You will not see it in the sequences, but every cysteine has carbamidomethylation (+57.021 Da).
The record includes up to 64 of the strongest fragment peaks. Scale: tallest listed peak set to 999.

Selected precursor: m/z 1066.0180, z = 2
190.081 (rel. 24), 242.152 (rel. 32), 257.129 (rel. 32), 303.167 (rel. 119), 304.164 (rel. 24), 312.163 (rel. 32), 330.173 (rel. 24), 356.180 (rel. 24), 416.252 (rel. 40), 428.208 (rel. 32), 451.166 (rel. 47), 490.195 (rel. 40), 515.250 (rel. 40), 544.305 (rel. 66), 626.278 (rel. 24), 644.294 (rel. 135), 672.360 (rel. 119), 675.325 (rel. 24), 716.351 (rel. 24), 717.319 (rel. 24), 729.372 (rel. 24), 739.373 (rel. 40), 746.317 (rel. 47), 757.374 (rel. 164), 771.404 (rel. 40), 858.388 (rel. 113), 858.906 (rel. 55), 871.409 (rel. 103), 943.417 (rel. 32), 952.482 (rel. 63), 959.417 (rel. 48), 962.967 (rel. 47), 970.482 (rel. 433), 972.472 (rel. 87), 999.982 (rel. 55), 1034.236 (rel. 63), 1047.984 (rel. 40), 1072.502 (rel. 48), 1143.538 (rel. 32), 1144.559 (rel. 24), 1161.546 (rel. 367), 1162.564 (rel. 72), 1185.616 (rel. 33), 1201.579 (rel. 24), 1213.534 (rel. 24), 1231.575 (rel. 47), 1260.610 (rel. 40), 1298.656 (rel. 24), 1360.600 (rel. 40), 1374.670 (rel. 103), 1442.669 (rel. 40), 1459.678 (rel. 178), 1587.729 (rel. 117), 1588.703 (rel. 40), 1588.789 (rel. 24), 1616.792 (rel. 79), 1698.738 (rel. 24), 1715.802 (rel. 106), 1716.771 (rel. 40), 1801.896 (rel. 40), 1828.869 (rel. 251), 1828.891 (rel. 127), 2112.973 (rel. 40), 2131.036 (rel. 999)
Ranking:
1. ICPLCLNTKNSSVEVFYS [highly likely, 90%]
Calculated monoisotopic mass: 2130.0126 Da; Matched intensity: 34%; Measured neutral mass: 2130.021 Da; Order not shown by the fragments: I1-C5, K9-E14, V15-S18
Ion assignments:
190.081 (rel. 24) (unknown), 242.152 (rel. 32) (unknown), 257.129 (rel. 32) (unknown), 303.167 (rel. 119) (unknown), 304.164 (rel. 24) (unknown), 312.163 (rel. 32) (unknown), 330.173 (rel. 24) (unknown), 356.180 (rel. 24) (unknown), 416.252 (rel. 40) (unknown), 428.208 (rel. 32) (unknown), 451.166 (rel. 47) (unknown), 490.195 (rel. 40) (unknown), 515.250 (rel. 40) (y4), 544.305 (rel. 66) (unknown), 626.278 (rel. 24) (b5-H2O), 644.294 (rel. 135) (b5), 672.360 (rel. 119) (unknown), 675.325 (rel. 24) (unknown), 716.351 (rel. 24) (unknown), 717.319 (rel. 24) (unknown), 729.372 (rel. 24) (unknown), 739.373 (rel. 40) (b6-H2O), 746.317 (rel. 47) (unknown), 757.374 (rel. 164) (b6), 771.404 (rel. 40) (unknown), 858.388 (rel. 113) (unknown), 858.906 (rel. 55) (unknown), 871.409 (rel. 103) (b7), 943.417 (rel. 32) (unknown), 952.482 (rel. 63) (unknown), 959.417 (rel. 48) (unknown), 962.967 (rel. 47) (unknown), 970.482 (rel. 433) (unknown), 972.472 (rel. 87) (b8), 999.982 (rel. 55) (unknown), 1034.236 (rel. 63) (unknown), 1047.984 (rel. 40) (unknown), 1072.502 (rel. 48) (unknown), 1143.538 (rel. 32) (unknown), 1144.559 (rel. 24) (unknown), 1161.546 (rel. 367) (unknown), 1162.564 (rel. 72) (unknown), 1185.616 (rel. 33) (unknown), 1201.579 (rel. 24) (unknown), 1213.534 (rel. 24) (unknown), 1231.575 (rel. 47) (unknown), 1260.610 (rel. 40) (y11), 1298.656 (rel. 24) (unknown), 1360.600 (rel. 40) (unknown), 1374.670 (rel. 103) (y12), 1442.669 (rel. 40) (unknown), 1459.678 (rel. 178) (unknown), 1587.729 (rel. 117) (unknown), 1588.703 (rel. 40) (unknown), 1588.789 (rel. 24) (a14), 1616.792 (rel. 79) (b14), 1698.738 (rel. 24) (unknown), 1715.802 (rel. 106) (unknown), 1716.771 (rel. 40) (unknown), 1801.896 (rel. 40) (unknown), 1828.869 (rel. 251) (unknown), 1828.891 (rel. 127) (unknown), 2112.973 (rel. 40) (unknown), 2131.036 (rel. 999) (precursor)

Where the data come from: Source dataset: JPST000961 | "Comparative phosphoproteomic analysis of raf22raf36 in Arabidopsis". Sample species: Arabidopsis thaliana. Peptides were generated by digestion with trypsin. Mass spectrometer: TripleTOF 5600.